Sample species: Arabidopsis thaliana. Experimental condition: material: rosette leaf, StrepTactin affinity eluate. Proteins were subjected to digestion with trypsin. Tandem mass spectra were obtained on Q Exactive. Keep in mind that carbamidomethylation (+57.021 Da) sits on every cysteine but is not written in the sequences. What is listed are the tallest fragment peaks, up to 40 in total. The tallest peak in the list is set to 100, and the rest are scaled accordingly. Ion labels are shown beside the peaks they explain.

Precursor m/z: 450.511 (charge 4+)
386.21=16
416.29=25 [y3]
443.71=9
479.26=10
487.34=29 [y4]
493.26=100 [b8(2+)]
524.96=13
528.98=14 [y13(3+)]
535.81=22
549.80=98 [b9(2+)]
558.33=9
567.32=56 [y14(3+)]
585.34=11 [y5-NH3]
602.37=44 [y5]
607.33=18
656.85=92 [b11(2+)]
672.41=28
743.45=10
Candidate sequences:
1. VDLSRREELVDAIRK (0.99)
Formula: C76H135N25O25 | Calculated mass: 1798.0061 Da | Bond coverage: 7 of 14 | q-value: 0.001 | Neutral mass: 1798.015 Da